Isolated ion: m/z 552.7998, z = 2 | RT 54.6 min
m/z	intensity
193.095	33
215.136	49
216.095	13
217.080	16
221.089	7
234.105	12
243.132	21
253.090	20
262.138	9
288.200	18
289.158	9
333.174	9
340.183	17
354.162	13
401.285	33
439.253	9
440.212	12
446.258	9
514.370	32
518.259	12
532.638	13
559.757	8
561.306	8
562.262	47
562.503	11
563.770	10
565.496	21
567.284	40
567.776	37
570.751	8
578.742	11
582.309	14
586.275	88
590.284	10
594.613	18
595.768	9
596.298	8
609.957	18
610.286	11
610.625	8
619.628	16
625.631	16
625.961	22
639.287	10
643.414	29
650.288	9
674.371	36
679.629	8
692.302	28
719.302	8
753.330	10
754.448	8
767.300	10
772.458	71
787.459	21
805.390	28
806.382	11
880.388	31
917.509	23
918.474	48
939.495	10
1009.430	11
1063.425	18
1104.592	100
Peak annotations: 262.138 is y2 +DK; 333.174 is y3 +A; 446.258 is y4 +L; 674.371 is y6 +EV; 787.459 is y7 +I; 221.089 is b2 +GY; 193.095 is a2; 1104.592 is precursor
Assignment: GYPIEVLADK
Conf.: very likely
Chemical formula: C51H81N11O16
Theoretical neutral mass: 1103.5863 Da
Explained intensity: 17%
Cleavages seen: 6 of 9
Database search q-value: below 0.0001
Neutral mass: 1103.585 Da
Order not fixed by the main ion series: G1-Y2, E5-V6, D9-K10

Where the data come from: The sample derives from Cuniculiplasma divulgatum. Cells bead-beaten in ammonium bicarbonate with protease inhibitors; RapiGest denaturation, DTT/iodoacetamide, overnight trypsin digestion; glycophosphorylase B standard spiked; nanoACQUITY UPLC with SYNAPT G2-Si label-free quantification. Sample details: strain: S5 (JCM 30642T); material: cells; medium: modified DSMZ medium 88. Peptides were produced with trypsin as the protease.